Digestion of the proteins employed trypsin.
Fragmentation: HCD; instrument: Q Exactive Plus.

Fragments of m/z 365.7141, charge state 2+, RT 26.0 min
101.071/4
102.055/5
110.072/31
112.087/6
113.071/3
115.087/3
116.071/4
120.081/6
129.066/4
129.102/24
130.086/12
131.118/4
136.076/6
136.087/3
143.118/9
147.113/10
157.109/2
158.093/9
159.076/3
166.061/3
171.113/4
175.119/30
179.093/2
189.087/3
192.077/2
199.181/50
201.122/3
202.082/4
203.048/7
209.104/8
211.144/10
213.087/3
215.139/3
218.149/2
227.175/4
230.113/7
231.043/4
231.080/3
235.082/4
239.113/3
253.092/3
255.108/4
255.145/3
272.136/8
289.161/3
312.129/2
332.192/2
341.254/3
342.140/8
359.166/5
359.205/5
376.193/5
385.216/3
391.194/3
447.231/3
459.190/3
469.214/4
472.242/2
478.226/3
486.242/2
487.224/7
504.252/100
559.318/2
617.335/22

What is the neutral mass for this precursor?
Take the m/z, subtract 1.00728, multiply what remains by 2, and you get 729.414 Da.

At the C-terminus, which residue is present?
R, arginine.

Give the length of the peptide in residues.
It contains 7 residues.

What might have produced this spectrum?
IIGASNR (99%)

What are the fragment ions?
y1 175.119 | y2 289.161 | y3 376.193 | y4 447.231 | y5 504.252 | y6 617.335 | b2 227.175 | y1-H2O 157.109 | y1-NH3 158.093 | y2-NH3 272.136 | y3-NH3 359.166 | y5-H2O 486.242 | y5-NH3 487.224 | a2 199.181 | internal-GA-CO 101.071 | internal-GA 129.066 | internal-IG-CO 143.118 | internal-AS 159.076 | internal-IG 171.113 | internal-SN 202.082 | Imm-R-NH3 112.087

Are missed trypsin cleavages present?
Zero missed sites.

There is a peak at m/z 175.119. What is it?
Assignment for m/z 175.119: y1, i.e. the last residue (R), charge 1+.